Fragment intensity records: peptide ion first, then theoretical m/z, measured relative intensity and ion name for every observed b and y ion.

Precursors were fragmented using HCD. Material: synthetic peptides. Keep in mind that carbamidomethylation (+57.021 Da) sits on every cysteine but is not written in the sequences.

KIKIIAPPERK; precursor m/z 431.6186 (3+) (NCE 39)
147.11[3] y1+, 242.19[11] b2+,
265.16[6] y4++, 303.21[10] y2+,
313.68[18] y5++, 370.28[5] b3+,
432.26[6] y3+, 483.37[6] b4+,
529.31[100] y4+, 596.45[1] b5+,
626.36[62] y5+, 667.49[4] b6+,
697.40[15] y6+, 810.48[6] y7+,
923.57[3] y8+

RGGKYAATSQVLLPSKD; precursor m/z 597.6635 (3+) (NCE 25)
134.04[1] y1+, 262.14[12] y2+,
281.66[1] b5++, 317.18[4] b6++,
349.17[7] y3+, 352.70[9] b7++,
399.25[2] b4+, 403.22[8] b8++,
446.22[100] y4+, 446.74[6] b9++,
450.26[1] y8++, 510.76[23] b10++,
544.30[2] y10++, 559.31[34] y5+,
560.30[59] b11++, 562.31[4] b5+,
615.34[1] y12++, 616.84[67] b12++,
633.35[4] b6+, 672.39[34] y6+,
673.38[65] b13++, 704.38[6] b7+,
721.91[2] b14++, 765.43[13] b15++,
771.46[17] y7+, 805.43[5] b8+,
892.46[2] b9+, 899.52[7] y8+,
986.55[9] y9+, 1020.52[2] b10+,
1087.60[6] y10+, 1119.59[1] b11+,
1158.64[1] y11+, 1232.67[1] b12+

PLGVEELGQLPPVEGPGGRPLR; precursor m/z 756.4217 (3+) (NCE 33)
175.12[12] y1+, 211.14[37] b2+,
268.17[54] b3+, 271.18[1] y4++,
367.23[25] b4+, 376.73[1] y7++,
385.26[9] y3+, 405.24[19] y8++,
469.76[2] y9++, 496.28[14] b5+,
519.30[1] y10++, 567.82[9] y11++,
616.35[100] y12++, 625.32[15] b6+,
672.89[23] y13++, 736.92[11] y14++,
738.40[9] b7+, 752.45[2] y7+,
765.43[83] y15++, 795.42[2] b8+,
809.47[14] y8+, 821.97[36] y16++,
886.49[30] y17++, 923.48[5] b9+,
938.52[2] y9+, 942.00[6] b19++,
951.02[48] y18++, 1000.55[10] y19++,
1029.06[67] y20++, 1036.57[5] b10+,
1037.59[3] y10+, 1085.60[19] y21++,
1134.64[4] y11+, 1231.69[7] y12+

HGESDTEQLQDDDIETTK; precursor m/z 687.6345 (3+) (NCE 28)
147.11[27] y1+, 248.16[10] y2+,
349.21[18] y3+, 378.64[28] b7++,
411.16[4] b4+, 442.67[13] b8++,
478.25[23] y4+, 499.21[14] b9++,
526.19[23] b5+, 532.74[14] y9++,
589.28[10] y10++, 591.33[13] y5+,
627.24[38] b6+, 706.36[13] y6+,
756.28[57] b7+, 821.39[26] y7+,
884.34[100] b8+, 936.42[93] y8+,
997.42[27] b9+, 1064.47[63] y9+,
1177.56[26] y10+

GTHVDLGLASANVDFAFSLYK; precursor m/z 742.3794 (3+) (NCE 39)
147.11[32] y1+, 159.08[31] b2+,
296.14[43] b3+, 310.18[62] y2+,
395.20[36] b4+, 397.21[11] b8++,
423.26[14] y3+, 510.23[37] b5+,
510.29[36] y4+, 623.31[41] b6+,
657.36[13] y5+, 680.34[100] b7+,
681.34[11] y12++, 728.40[30] y6+,
793.42[78] b8+, 864.46[36] b9+,
875.47[33] y7+, 990.49[76] y8+